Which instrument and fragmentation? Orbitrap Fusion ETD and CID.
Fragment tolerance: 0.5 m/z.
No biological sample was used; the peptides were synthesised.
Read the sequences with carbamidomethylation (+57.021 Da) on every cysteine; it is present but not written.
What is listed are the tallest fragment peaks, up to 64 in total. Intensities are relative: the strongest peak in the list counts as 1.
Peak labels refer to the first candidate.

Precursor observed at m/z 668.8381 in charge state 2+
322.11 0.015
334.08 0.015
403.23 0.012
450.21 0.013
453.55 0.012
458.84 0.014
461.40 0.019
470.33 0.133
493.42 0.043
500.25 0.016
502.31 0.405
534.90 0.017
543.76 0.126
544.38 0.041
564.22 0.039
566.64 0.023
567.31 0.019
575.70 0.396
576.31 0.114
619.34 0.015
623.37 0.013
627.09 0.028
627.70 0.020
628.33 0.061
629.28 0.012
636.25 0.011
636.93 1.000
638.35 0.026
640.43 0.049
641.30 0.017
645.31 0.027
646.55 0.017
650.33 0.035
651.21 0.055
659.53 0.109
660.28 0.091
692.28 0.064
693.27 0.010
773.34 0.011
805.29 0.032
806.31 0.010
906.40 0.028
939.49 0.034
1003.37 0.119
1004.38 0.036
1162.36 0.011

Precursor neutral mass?
1335.662 Da, found by subtracting 1.00728 from the m/z and multiplying the difference by 2.

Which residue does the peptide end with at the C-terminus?
Arginine, i.e. R.

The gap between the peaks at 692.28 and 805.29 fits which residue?
With a residue mass of 113.08, leucine or isoleucine (L/I) matches the gap of 113.01.

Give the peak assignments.
322.11: y2, 450.21: y3, 564.22: y4, 692.28: y5, 805.29: y6, 906.40: y7, 1003.37: y8, 502.31: y8^2, 575.70: y9^2, 640.43: y10^2, 645.31: b6, 773.34: b7, 659.53: precursor-18^2, 693.27: y5 isotope, 806.31: y6 isotope, 1004.38: y8 isotope

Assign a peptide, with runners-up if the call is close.
GEFPTLQNKM[Oxidation]R [very high]